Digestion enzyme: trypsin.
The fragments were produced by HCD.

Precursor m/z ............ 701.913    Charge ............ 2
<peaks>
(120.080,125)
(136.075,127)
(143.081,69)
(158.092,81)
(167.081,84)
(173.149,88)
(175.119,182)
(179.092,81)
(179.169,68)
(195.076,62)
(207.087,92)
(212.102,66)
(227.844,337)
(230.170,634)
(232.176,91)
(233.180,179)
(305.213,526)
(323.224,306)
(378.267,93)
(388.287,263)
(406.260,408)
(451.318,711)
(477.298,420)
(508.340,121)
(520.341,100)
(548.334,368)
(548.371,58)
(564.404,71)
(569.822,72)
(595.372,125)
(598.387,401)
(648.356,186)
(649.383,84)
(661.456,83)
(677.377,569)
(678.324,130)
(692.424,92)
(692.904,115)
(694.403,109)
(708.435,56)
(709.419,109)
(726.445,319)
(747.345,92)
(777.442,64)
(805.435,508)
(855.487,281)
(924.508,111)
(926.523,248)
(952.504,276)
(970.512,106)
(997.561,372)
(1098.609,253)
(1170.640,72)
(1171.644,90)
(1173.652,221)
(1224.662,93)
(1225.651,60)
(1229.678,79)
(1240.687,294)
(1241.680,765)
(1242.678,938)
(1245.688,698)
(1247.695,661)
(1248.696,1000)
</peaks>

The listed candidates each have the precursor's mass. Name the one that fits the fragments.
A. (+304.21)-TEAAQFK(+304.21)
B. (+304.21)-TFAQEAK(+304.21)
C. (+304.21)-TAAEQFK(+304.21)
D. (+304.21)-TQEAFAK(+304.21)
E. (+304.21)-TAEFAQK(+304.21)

Choose C, (+304.21)-TAAEQFK(+304.21). The b and y ions that match come to 8 for A, 4 for B, 12 for C, 4 for D and 6 for E.

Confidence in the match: 99%
Peak labels:
451.318: y1+
598.387: y2+
726.445: y3+
855.487: y4+
926.523: y5+
997.561: y6+
406.260: b1+
477.298: b2+
548.334: b3+
677.377: b4+
805.435: b5+
952.504: b6+
708.435: y3-H2O+
709.419: y3-NH3+
378.267: a1+
520.341: a3+
649.383: a4+
777.442: a5+
924.508: a6+
692.904: prec-H2O++
120.080: imm(F)
305.213: whole tag